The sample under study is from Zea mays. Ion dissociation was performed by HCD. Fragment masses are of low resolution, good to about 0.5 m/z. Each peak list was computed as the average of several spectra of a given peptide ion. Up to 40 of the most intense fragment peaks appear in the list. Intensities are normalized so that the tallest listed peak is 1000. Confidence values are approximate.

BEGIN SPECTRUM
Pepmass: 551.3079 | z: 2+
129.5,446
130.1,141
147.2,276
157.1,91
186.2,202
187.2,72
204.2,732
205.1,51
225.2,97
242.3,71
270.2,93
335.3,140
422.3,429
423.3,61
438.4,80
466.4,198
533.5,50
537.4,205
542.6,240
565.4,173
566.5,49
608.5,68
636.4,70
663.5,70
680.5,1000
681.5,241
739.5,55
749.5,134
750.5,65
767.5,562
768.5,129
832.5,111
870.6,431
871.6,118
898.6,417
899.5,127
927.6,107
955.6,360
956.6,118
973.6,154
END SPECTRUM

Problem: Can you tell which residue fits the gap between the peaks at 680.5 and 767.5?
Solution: The difference is 87.0, which corresponds to serine (S), residue mass 87.0.

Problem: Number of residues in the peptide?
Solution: A total of 10 residues.

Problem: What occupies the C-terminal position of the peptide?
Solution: Lysine, symbol K.

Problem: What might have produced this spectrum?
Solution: RLPVVDSMGK [99%]

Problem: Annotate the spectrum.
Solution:
m/z 680.5: b6
m/z 204.2: y2
m/z 767.5: b7
m/z 870.6: a8
m/z 422.3: y4
m/z 898.6: b8
m/z 955.6: b9
m/z 147.2: y1
m/z 681.5: b6 isotope
m/z 542.6: p-H2O++
m/z 537.4: y5
m/z 186.2: y2-H2O
m/z 466.4: b4
m/z 565.4: b5
m/z 130.1: y1-NH3
m/z 335.3: y3
m/z 749.5: b7-H2O
m/z 768.5: b7 isotope
m/z 899.5: b8 isotope
m/z 956.6: b9 isotope
m/z 832.5: y8
m/z 927.6: y9-H2O or a9
m/z 270.2: b2
m/z 438.4: a4
m/z 242.3: a2
m/z 636.4: y6
m/z 663.5: b6-NH3
m/z 423.3: y4 isotope
m/z 739.5: a7
m/z 566.5: b5 isotope

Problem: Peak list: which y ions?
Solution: y1, y2, y3, y4, y5, y6 and y8.